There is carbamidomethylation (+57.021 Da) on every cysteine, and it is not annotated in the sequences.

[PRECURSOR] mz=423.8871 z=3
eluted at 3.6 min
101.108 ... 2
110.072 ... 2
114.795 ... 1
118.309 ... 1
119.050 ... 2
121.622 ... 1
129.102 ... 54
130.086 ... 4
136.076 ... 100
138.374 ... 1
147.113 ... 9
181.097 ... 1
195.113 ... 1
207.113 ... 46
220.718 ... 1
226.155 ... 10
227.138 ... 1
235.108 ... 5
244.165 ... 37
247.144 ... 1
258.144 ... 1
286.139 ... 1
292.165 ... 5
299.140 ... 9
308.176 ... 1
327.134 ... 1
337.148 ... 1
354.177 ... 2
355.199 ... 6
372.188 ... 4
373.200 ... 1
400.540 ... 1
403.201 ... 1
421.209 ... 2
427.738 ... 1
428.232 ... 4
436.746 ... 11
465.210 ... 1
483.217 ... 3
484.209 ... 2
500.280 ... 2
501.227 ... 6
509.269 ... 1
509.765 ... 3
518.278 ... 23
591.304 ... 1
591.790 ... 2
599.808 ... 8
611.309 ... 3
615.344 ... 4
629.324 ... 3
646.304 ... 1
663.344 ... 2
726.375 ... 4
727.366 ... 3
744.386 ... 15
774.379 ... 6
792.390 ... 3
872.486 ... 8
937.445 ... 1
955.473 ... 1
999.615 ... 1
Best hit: AYYKENKEPK, very strong
Formula: C58H88N14O18 | Theoretical neutral mass: 1268.6401 Da | Intensity explained: 89% | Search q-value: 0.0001 | Taxon: Aspergillus brasiliensis | Precursor neutral mass: 1268.639 Da | Stretches of unproven order: N6-E8
Explained peaks: imm K 101.108; y1-H2O 129.102; y1-NH3 130.086; imm Y 136.076; y1 147.113; a2 207.113; y2-H2O 226.155; y2-NH3 227.138; b2 235.108; y2 244.165; internal KE 258.144; internal YK 292.165; internal YY-CO 299.140; y5^2 308.176; internal YY 327.134; internal KEN-H2O 354.177; y3-H2O 355.199; internal KEN 372.188; internal YKE 421.209; y7-H2O^2 427.738; y7-NH3^2 428.232; y7^2 436.746; internal KENK 500.280; internal ENKE 501.227; y8-H2O^2 509.269; y8-NH3^2 509.765; y8^2 518.278; y9^2 599.808; y5 615.344; y6-H2O 726.375; y6-NH3 727.366; y6 744.386; y7 872.486

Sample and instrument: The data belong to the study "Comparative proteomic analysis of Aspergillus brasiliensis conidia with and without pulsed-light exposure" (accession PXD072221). Sample origin: Aspergillus brasiliensis CBS 101740. Experimental condition: strain: CBS 101740; material: conidia; treatment: pulsed light; dose: 1.24 J/cm2. Digestion protease: trypsin. Data acquired on Q Exactive HF.